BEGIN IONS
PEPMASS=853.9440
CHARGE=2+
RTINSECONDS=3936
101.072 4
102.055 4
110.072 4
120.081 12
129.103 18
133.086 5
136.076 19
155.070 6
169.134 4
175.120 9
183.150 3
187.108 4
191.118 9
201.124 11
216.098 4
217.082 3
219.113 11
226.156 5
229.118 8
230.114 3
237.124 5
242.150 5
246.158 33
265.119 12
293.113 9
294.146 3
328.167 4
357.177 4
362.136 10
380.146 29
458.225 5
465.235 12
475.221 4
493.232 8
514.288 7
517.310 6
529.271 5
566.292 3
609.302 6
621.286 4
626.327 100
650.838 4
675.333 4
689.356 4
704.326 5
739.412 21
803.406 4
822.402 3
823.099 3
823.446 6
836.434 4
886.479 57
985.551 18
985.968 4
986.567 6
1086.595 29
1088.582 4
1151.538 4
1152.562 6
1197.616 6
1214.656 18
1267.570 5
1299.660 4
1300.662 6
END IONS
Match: YTDIQTVFLPPADAR
How sure: 0.99
PTMs: none
Matched intensity: 73%
Bond coverage: 11 of 14
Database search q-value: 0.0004
Measured neutral mass: 1705.873 Da
Residues whose order the peaks leave open: Y1-T2, P11-D13
Assigned peaks:
mz,ion
101.072,imm. Q
120.081,imm. F
136.076,imm. Y
175.120,y1
201.124,int TV
217.082,int TD
229.118,int DI
230.114,int QT
237.124,a2
242.150,int IQ
246.158,y2
265.119,b2
357.177,int DIQ
362.136,b3-H2O
380.146,b3
458.225,int TDIQ
465.235,a4
475.221,b4-H2O
493.232,b4
529.271,y5
609.302,y6-NH3
621.286,b5
626.327,y6
704.326,b6-H2O
739.412,y7
803.406,b7-H2O
886.479,y8
985.551,y9
1086.595,y10
1197.616,y11-NH3
1214.656,y11

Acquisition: Peptides were produced with trypsin as the protease. Spectra from Q Exactive, fragmentation method HCD.